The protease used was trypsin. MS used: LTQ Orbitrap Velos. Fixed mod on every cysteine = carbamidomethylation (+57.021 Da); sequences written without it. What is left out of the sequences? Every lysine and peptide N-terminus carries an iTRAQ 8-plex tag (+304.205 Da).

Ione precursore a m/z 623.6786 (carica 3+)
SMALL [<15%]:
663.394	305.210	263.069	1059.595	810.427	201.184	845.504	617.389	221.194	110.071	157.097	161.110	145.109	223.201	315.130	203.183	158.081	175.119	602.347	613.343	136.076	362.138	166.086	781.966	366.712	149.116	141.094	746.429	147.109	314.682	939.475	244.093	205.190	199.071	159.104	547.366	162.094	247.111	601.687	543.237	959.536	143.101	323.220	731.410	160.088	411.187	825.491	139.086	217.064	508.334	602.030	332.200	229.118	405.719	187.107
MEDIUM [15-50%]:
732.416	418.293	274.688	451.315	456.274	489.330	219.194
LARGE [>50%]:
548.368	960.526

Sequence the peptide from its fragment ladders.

Taking the precursor at m/z 623.6786 with its charge of 3+, we get a neutral mass of 1868.014 Da.

y series, C-terminal end first, starting from the mass of water plus a proton (19.018):
y1 451.315: +432.297 = K(+304.21)
y2 548.368: +97.053 = P
y3 663.394: +115.026 = D
y4 810.427: +147.033 = M(+15.99)
Mass difference, last y ion to MH+: 1058.59 = residues left unassigned

b fragments, read from the N-terminus, starting with one proton (1.007):
b1 418.293: +417.286 = L/I with the terminal +304.21
b2 489.330: +71.037 = A
b3 617.389: +128.059 = Q
b4 732.416: +115.027 = D
b5 845.504: +113.088 = L/I
b6 960.526: +115.022 = D
b7 1059.595: +99.069 = V

Answer: the peptide is LAQDLDVM(+15.99)DPK, with calculated mass 1868.017 Da. Note that the steps do not separate L from I.

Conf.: confident, 99%
Ions assigned:
  548.37 y2
  960.53 b6
  732.42 b4
  418.29 b1
  274.69 y2 2+
  451.32 y1
  489.33 b2
  663.39 y3
  305.21 cleaved tag
  263.07 int. M(+15.99)D
  1059.60 b7
  810.43 y4
  845.50 b5
  617.39 b3
  315.13 int. AQD
  602.35 p-CH4SO 3+
  362.14 int. DVM(+15.99)
  746.43 y4-CH4SO
  244.09 int. QD
  247.11 int. VM(+15.99)
  332.20 y3 2+
  229.12 int. DL
  405.72 y4 2+